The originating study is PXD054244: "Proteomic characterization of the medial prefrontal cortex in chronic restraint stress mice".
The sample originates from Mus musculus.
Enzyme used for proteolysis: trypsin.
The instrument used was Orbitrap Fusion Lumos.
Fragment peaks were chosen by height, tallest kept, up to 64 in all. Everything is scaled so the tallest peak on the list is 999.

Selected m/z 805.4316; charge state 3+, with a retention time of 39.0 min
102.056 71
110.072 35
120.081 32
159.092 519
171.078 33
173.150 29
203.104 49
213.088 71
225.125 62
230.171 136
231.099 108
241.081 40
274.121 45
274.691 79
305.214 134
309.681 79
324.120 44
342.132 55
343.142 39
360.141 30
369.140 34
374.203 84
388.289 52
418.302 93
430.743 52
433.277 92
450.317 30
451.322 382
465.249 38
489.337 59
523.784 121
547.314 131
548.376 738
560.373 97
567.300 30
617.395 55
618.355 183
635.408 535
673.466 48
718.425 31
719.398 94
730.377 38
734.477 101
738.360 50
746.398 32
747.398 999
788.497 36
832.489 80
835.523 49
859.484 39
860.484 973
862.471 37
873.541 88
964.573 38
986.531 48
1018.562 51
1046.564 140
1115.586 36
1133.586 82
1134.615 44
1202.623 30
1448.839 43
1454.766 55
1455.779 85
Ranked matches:
1. [TMTpro]-QNAEIWSSTEETVSPK[TMTpro] (prob. 99%)
Mods: a TMTpro tag on the N-terminus and a TMTpro tag on K16
Chemical formula: C93[13C]14H170N22[15N]4O36
Monoisotopic mass: 2413.2622 Da
Error: +4.5 ppm
Backbone bonds with an ion: 13 of 15
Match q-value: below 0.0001
From protein: Sorbin and SH3 domain-containing protein 2 (Sorbs2, Q3UTJ2)
Taxon: Mus musculus
Precursor neutral mass: 2413.273 Da
Order not fixed by the main ion series: S8-E10
Explained peaks:
  102.056 imm(E)
  159.092 imm(W)
  203.104 TE-CO internal
  213.088 TE-H2O internal
  231.099 TE internal
  274.121 WS internal
  274.691 y2++
  305.214 cleaved tag
  342.132 TEE-H2O internal
  360.141 TEE internal
  433.277 b1
  451.322 y1
  547.314 b2
  548.376 y2
  617.395 y3-H2O
  618.355 b3
  635.408 y3
  730.377 b4-NH3
  734.477 y4
  747.398 b4
  832.489 a5
  835.523 y5
  860.484 b5
  964.573 y6
  1018.562 a6
  1046.564 b6
  1115.586 b7-H2O
  1133.586 b7
  1202.623 b8-H2O